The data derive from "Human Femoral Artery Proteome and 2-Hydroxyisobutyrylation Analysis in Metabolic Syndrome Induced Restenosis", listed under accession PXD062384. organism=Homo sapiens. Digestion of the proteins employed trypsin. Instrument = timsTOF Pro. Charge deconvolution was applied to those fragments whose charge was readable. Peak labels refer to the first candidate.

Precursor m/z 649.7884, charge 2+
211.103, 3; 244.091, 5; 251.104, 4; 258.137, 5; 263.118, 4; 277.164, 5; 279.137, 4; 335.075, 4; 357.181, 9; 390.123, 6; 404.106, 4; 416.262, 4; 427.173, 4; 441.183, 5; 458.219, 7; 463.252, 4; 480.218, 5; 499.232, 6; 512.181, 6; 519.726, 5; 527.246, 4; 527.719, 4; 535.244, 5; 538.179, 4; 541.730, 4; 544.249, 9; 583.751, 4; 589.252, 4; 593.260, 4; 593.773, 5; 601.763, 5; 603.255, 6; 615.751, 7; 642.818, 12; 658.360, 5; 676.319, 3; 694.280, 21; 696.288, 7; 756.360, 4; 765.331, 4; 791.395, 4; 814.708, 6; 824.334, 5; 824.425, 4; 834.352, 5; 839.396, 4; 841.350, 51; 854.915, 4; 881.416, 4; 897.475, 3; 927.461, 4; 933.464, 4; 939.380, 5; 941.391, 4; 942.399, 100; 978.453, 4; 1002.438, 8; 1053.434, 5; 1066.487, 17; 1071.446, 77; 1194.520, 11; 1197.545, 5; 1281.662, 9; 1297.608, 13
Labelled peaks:
m/z 942.399: y7
m/z 1071.446: y8
m/z 841.350: y6
m/z 694.280: y5
m/z 357.181: b3
m/z 458.219: b4
m/z 1053.434: y8-H2O
m/z 824.334: y6-NH3
m/z 527.719: y8-NH3²⁺
m/z 765.331: b6
m/z 583.751: y9-H2O²⁺
Peptide matches: {"NLETFC(cam)EETR": "99%"}
PTMs: carbamidomethylation on C6; Theoretical neutral mass: 1297.5609 Da; Bond coverage: 5 of 9; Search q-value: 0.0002; From protein: Leucine--tRNA ligase, cytoplasmic (LARS1, Q9P2J5); Residues: 549-558; Observed mass: 1297.562 Da; Order not shown by the fragments: N1-L2, E7-R10